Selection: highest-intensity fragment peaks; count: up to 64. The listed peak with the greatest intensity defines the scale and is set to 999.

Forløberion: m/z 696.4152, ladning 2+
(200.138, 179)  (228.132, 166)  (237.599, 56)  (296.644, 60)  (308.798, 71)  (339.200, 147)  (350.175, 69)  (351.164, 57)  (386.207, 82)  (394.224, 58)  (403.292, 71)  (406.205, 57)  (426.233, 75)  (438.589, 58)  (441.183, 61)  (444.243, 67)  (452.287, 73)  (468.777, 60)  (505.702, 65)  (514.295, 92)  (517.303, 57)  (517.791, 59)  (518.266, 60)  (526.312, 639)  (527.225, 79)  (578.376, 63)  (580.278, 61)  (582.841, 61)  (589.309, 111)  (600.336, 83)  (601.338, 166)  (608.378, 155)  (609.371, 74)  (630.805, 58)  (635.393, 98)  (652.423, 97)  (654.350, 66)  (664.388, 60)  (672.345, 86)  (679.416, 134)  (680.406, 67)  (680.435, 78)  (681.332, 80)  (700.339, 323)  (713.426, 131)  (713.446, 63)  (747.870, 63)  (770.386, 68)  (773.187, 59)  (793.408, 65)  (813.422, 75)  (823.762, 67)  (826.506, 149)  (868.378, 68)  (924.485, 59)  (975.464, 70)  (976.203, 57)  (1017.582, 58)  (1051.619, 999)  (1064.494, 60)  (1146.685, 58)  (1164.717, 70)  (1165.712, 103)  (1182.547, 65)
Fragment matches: y4 (444.243), y6 (600.336), y7 (713.426), y8 (826.506), y10 (1051.619), y10++ (526.312), y11 (1164.717), y11++ (582.841), b2 (228.132), b6 (679.416), y4-H2O (426.233), y9-H2O++ (468.777), y10-H2O++ (517.303), y10-NH3++ (517.791), y11-H2O (1146.685), a2 (200.138), LLPQ internal (452.287), PQLLGV internal (608.378)
Assignment: (cam)-GLLPQLLGVAPEK, probability 75%
Precursor neutral mass: 1390.816 Da

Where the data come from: Species sampled: Homo sapiens. Sample details: strain: FreeStyle 293-F; material: cells; treatment: biotinylated GCGR antagonist; dose: 1 µM; time: 10 min. For digestion, trypsin was used.